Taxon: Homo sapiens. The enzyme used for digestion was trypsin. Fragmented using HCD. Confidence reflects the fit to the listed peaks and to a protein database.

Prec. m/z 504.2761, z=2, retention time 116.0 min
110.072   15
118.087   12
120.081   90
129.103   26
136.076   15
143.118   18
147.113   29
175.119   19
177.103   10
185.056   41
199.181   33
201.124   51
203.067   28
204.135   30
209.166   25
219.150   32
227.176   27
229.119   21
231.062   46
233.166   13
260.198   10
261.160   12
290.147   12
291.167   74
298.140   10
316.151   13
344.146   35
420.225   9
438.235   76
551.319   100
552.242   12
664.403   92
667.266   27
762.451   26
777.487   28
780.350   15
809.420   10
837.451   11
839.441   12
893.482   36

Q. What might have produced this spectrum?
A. DDIILFSGK - confident, 99%

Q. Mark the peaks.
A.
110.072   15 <?>
118.087   12 <?>
120.081   90 <Imm-F>
129.103   26 <y(1)-H2O>
136.076   15 <?>
143.118   18 <?>
147.113   29 <y(1)>
175.119   19 <?>
177.103   10 <?>
185.056   41 <?>
199.181   33 <int II-CO>
201.124   51 <int DI-CO>
203.067   28 <a(2)>
204.135   30 <y(2)>
209.166   25 <?>
219.150   32 <?>
227.176   27 <int II>
229.119   21 <int DI>
231.062   46 <b(2)>
233.166   13 <int LF-CO>
260.198   10 <?>
261.160   12 <int LF>
290.147   12 <?>
291.167   74 <y(3)>
298.140   10 <?>
316.151   13 <a(3)>
344.146   35 <b(3)>
420.225   9 <y(4)-H2O>
438.235   76 <y(4)>
551.319   100 <y(5)>
552.242   12 <?>
664.403   92 <y(6)>
667.266   27 <?>
762.451   26 <?>
777.487   28 <y(7)>
780.350   15 <?>
809.420   10 <?>
837.451   11 <?>
839.441   12 <?>
893.482   36 <?>

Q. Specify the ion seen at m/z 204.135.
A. You are looking at y(2) at m/z 204.135, which corresponds to the last 2 residues (GK), charge 1+.

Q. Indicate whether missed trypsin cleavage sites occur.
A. No.